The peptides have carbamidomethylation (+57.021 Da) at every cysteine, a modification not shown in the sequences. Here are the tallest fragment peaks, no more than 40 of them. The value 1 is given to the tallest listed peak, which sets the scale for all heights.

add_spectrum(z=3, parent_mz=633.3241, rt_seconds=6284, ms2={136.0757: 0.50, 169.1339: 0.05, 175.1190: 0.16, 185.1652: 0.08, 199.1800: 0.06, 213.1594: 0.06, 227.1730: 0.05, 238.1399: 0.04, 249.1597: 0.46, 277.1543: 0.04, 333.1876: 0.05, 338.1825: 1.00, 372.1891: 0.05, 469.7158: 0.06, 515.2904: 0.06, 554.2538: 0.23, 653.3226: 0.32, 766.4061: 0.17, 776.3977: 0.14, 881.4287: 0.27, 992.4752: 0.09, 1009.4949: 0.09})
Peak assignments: 175.1190 -> y1+ +R; 338.1825 -> y2+ +Y; 554.2538 -> y4+ +TD; 653.3226 -> y5+ +V; 766.4061 -> y6+ +L; 881.4287 -> y7+ +D; 1009.4949 -> y8+ +Q; 277.1543 -> b2+ +YI; 776.3977 -> b6+; 992.4752 -> y8-NH3+; 249.1597 -> a2+; 185.1652 -> int(LV-CO); 213.1594 -> int(LV); 372.1891 -> int(KDQ); 136.0757 -> Y immonium
Peptide call: YIKDQQLQDLVTDYR (confidence 99%)
PTMs: none; Elemental formula: C84H132N22O28; Theoretical neutral mass: 1896.9581 Da; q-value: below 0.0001; Taxon: Caenorhabditis elegans; Neutral mass: 1896.950 Da

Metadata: Organism: Caenorhabditis elegans. The study asks how C. elegans encodes a learned salt concentration, and seeks neuronal targets of the kinase PKC-1. Neuron-specific proteins were biotinylated by pan-neuronal TurboID and enriched with streptavidin. Total and phosphopeptide profiles were then compared between pkc-1 loss-of-function mutants and worms expressing gain-of-function pkc-1 pan-neuronally, in triplicate. Recorded for this sample: material: whole animals, neuronal proteins labelled by TurboID; genotype: pan-neuronal pkc-1(A160E) gain of function; pan-neuronal TurboID; time: young adult; extract: streptavidin-enriched proteins, total peptides. enzyme=trypsin. Acquired on Q Exactive HF with HCD.